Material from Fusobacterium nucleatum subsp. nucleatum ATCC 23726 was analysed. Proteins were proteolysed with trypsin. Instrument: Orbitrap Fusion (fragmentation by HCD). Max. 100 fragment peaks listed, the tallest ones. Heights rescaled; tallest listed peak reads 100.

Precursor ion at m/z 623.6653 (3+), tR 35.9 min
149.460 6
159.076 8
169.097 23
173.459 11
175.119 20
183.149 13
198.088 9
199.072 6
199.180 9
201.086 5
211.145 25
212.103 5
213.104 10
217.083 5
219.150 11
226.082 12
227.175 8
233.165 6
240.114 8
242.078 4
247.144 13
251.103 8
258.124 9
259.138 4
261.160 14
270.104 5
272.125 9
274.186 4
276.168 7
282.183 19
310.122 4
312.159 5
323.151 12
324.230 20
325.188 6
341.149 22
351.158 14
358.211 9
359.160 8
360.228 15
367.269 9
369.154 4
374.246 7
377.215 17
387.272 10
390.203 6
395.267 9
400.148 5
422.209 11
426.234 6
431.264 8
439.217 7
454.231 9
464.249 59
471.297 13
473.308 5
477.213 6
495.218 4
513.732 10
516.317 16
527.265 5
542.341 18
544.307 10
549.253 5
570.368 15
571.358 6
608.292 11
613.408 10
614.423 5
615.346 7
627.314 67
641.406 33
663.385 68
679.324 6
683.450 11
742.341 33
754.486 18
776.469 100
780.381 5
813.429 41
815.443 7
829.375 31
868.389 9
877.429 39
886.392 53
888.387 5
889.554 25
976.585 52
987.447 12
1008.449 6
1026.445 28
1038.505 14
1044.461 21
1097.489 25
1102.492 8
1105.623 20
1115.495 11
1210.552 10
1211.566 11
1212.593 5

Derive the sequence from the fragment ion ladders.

The precursor sits at m/z 623.6653 with charge 3+, so the neutral mass is 1867.974 Da.

We read the y series from the C-terminus, starting from water plus a proton (19.018):
y1 175.119: +156.101 = R
y2 276.168: +101.049 = T
y3 377.215: +101.047 = T
y4 464.249: +87.034 = S
y5 627.314: +163.065 = Y
y6 742.341: +115.027 = D
y7 829.375: +87.034 = S
y8 886.392: +57.017 = G
y9 987.447: +101.055 = T
y10 1044.461: +57.014 = G
y11 1115.495: +71.034 = A
Gap between the last y ion and the whole peptide (MH+): 753.49 = a gap, not read here

b ladder (N-terminus first), start = proton (1.007):
b2 169.097: +168.090 = maybe A + P; order not shown
b3 282.183: +113.086 = L/I
b4 395.267: +113.084 = L/I
b5 542.341: +147.074 = F
b6 641.406: +99.065 = V
b7 754.486: +113.080 = L/I

So far the sequence reads <168.090>LLFVLAGTGSDYSTTR, with masses in place of the unread parts. Leu and Ile weigh the same, so both are written L.

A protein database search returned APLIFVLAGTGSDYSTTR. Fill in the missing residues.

168.090 Da is AP, whose residues add up to 168.090.
Whole peptide: calculated 1867.968 Da, measured 1867.974.

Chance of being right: 0.99
What each peak is: y5 = 627.314 | y4 = 464.249 | y8 = 886.392 | b6 = 641.406 | y6 = 742.341 | y7 = 829.375 | y10-H2O = 1026.445 | y11-H2O = 1097.489 | b2 = 169.097 | y10 = 1044.461 | int PLI = 324.230 | y1 = 175.119 | b3 = 282.183 | b7 = 754.486 | b5 = 542.341 | y3 = 377.215 | int PLIFV = 570.368 | int IFV = 360.228 | int PLIF = 471.297 | y9 = 987.447 | int PLIFVL = 683.450 | y11 = 1115.495 | y12-NH3 = 1211.566 | y10-H2O++ = 513.732 | a6 = 613.408 | b4 = 395.267 | y8-H2O = 868.389 | a4 = 367.269 | int FVLA = 431.264 | y2 = 276.168 | int LIF = 374.246 | y11-H2O++ = 549.253 | y2-NH3 = 259.138